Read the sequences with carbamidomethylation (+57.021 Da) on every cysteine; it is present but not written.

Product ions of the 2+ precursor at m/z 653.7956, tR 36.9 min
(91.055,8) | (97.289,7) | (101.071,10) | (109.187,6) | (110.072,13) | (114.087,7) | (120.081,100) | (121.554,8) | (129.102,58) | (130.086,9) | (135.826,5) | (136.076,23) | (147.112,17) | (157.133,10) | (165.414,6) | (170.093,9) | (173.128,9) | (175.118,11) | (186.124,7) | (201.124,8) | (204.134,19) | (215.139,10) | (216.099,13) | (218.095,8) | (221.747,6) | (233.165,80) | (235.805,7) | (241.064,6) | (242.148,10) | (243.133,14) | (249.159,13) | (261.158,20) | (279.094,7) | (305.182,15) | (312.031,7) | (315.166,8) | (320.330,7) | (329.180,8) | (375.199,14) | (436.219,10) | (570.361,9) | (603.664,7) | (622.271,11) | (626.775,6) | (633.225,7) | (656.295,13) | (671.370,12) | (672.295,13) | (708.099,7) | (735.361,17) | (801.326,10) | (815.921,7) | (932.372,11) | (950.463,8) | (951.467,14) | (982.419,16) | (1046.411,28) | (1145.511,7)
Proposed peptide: FINM[+15.9949]EGYMTGK
How sure: tentative
Close rivals: FINMEGYM[+15.9949]TGK (tentative)
Positional isomers that this scan does not fully resolve.
Source protein: Pyridine nucleotide-disulfide oxidoreductase (HMP0721_2297, E6MJW2)
Measured neutral mass: 1305.577 Da
Assignments for the first candidate:
* 147.112 = y1
* 204.134 = y2
* 305.182 = y3
* 436.219 = y4
* 656.295 = y6
* 932.372 = y8
* 1046.411 = y9
* 261.158 = b2
* 375.199 = b3
* 129.102 = y1-H2O
* 130.086 = y1-NH3
* 186.124 = y2-H2O
* 982.419 = y9-CH4SO
* 233.165 = a2
* 120.081 = immonium F
* 136.076 = immonium Y

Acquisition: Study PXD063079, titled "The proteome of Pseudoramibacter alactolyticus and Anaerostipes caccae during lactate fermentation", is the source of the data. The study covers Anaerostipes caccae and Pseudoramibacter alactolyticus. Sample conditions: material: cells; time: mid-exponential phase. enzyme=trypsin. The mass spectrometer used was Q Exactive, with HCD as the fragmentation method.